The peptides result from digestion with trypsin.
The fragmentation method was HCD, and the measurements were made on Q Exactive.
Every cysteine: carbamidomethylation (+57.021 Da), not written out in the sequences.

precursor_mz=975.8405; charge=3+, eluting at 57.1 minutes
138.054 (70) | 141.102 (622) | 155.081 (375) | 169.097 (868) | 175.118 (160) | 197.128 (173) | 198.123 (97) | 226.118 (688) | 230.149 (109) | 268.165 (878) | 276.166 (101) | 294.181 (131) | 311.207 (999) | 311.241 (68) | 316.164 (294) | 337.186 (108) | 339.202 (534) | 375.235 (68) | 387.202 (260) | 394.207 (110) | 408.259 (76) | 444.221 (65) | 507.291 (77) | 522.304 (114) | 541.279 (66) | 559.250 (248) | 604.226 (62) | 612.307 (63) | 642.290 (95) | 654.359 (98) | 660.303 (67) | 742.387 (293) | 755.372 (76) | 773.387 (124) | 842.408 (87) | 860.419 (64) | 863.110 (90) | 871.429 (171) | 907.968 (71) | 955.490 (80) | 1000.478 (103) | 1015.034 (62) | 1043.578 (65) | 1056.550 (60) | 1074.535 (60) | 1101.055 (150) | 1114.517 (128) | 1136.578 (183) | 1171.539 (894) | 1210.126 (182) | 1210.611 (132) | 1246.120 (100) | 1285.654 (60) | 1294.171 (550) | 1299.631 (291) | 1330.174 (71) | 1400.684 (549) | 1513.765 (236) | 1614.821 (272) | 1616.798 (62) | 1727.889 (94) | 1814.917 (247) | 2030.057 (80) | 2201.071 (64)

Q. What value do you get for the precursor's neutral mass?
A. It is 2924.500 Da, since (m/z − 1.00728) × 3 gives that value.

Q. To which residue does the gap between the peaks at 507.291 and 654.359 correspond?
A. Difference 147.068, in line with phenylalanine (F) (residue mass 147.068).

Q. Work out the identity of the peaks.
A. {"y1": 175.118, "y2": 276.166, "y3": 375.235, "y4": 522.304, "y6": 742.387, "y7": 871.429, "y8": 1000.478, "y9": 1114.517, "y10": 1171.539, "y11": 1299.631, "y12": 1400.684, "y13": 1513.765, "y14": 1614.821, "y15": 1727.889, "y16": 1814.917, "y16(2+)": 907.968, "y18(2+)": 1015.034, "y20(2+)": 1101.055, "y21(2+)": 1136.578, "b3": 268.165, "b4": 339.202, "b6": 507.291, "b7": 654.359, "y24-NH3(2+)": 1285.654, "a4": 311.207, "internal PA-CO": 141.102, "internal GP": 155.081, "internal PA": 169.097, "internal GPA": 226.118, "internal TK": 230.149, "internal PAF": 316.164, "internal PAPA": 337.186, "internal APAF": 387.202, "internal PAFAG": 444.221, "internal PAFAGD": 559.250}

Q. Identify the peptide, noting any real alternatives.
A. IGPAPAFAGDTISLTITKGNEEGYFVTR, probability 99%

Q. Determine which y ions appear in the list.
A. y1, y2, y3, y4, y6, y7, y8, y9, y10, y11, y12, y13, y14, y15, y16, y18, y20 and y21.